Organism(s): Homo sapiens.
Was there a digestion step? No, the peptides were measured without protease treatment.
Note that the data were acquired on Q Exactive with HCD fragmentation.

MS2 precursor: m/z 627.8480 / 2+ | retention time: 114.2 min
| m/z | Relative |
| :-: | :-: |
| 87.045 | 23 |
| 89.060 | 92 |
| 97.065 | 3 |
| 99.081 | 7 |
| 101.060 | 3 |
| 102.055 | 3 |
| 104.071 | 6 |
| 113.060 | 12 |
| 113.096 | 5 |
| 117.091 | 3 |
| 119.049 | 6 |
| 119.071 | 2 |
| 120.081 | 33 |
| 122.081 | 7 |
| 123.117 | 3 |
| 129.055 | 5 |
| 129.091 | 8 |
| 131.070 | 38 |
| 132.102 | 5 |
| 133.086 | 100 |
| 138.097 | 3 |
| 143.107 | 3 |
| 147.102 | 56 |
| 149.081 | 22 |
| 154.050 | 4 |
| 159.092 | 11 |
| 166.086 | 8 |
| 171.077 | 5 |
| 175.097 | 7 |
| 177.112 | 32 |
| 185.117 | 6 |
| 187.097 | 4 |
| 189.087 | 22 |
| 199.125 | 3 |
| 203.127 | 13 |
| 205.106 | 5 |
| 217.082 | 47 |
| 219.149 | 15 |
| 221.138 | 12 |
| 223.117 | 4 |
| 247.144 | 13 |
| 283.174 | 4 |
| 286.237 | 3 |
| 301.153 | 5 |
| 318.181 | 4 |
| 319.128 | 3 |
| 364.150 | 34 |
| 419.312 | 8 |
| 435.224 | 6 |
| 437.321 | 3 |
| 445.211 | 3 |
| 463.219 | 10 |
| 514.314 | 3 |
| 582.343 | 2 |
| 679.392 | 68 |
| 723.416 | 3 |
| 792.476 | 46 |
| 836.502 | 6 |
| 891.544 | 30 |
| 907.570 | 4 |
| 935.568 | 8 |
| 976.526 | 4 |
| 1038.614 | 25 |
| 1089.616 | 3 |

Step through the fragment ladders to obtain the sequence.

Since the precursor at m/z 627.8480 has charge 2+, its neutral mass is 1253.681 Da.

y-ion ladder, read starting at the C-terminus, from H2O plus a proton (19.018):
y1 166.086: +147.068 = F
y? 582.343: +416.257 = an unresolved gap
y? 679.392: +97.049 = P
y? 792.476: +113.084 = L/I
y? 891.544: +99.068 = V
y? 1038.614: +147.070 = F
From the last y ion to the intact peptide (MH+): 216.07 = a gap that fits C + L/I, or D + T, or E + S (order open)

Series: b; read from: N-terminus; start: a proton (1.007):
b2 217.082: +216.075 = a gap that fits C + L/I, or D + T, or E + S (order open)
b3 364.150: +147.068 = F
b4 463.219: +99.069 = V
b? 976.526: +513.307 = an unresolved gap
b? 1089.616: +113.090 = L/I
Gap from the last b ion to MH+ - H2O: 147.06 = F

Joining the ladders at b 976.526 and y 582.343: 303.17 = a gap that fits F + R (order open)

That gives [gap 216.075]FVLP[gap 303.17]LF; these steps do not settle the rest. L is written for L/I.

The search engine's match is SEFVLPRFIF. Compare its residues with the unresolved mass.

Gap 216.075 -> SE (216.075)
Gap 303.17 -> RF (303.170)
Total: 1253.681 Da calculated, 1253.681 Da from the precursor.

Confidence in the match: 99%
Explained peaks: 102.055 imm. E | 120.081 imm. F | 166.086 y1 | 189.087 a2 | 217.082 b2 | 364.150 b3 | 435.224 a4 | 445.211 b4-H2O | 463.219 b4 | 514.314 LPRF internal | 582.343 y4 | 679.392 y5 | 792.476 y6 | 891.544 y7 | 976.526 b8 | 1038.614 y8 | 1089.616 b9